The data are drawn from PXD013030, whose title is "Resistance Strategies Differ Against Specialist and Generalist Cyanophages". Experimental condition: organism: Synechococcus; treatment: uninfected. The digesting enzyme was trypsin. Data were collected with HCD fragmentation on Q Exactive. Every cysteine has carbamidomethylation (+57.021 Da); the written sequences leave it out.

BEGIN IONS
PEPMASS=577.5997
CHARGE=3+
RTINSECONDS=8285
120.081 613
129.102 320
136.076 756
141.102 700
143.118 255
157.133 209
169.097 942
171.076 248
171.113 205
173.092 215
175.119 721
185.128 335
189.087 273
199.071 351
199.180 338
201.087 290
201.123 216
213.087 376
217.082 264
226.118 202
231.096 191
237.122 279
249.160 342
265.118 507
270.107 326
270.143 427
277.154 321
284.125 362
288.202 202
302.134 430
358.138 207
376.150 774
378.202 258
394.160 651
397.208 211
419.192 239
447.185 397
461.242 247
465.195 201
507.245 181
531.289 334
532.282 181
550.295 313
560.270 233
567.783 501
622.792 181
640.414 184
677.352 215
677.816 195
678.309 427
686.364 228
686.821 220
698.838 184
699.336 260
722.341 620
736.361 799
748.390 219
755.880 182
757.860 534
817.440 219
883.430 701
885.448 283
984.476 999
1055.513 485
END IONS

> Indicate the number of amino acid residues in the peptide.
15 residues.

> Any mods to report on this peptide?
No, nothing to report.

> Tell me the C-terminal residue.
Arginine (R).

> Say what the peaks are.
mz,ion
175.119,y(1)
677.352,y(5)
748.390,y(6)
885.448,y(7)
622.792,y(10)++
686.821,y(11)++
722.341,y(12)++
757.860,y(13)++
217.082,b(2)
677.816,y(11)-H2O++
678.309,y(11)-NH3++
199.071,b(2)-H2O
270.107,b(3)-H2O
189.087,a(2)
120.081,imm(F)

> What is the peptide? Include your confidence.
- DTAAQETEHAFAHFR (confidence 99%)

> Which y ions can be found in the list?
y1, y5, y6, y7, y10, y11, y12 and y13.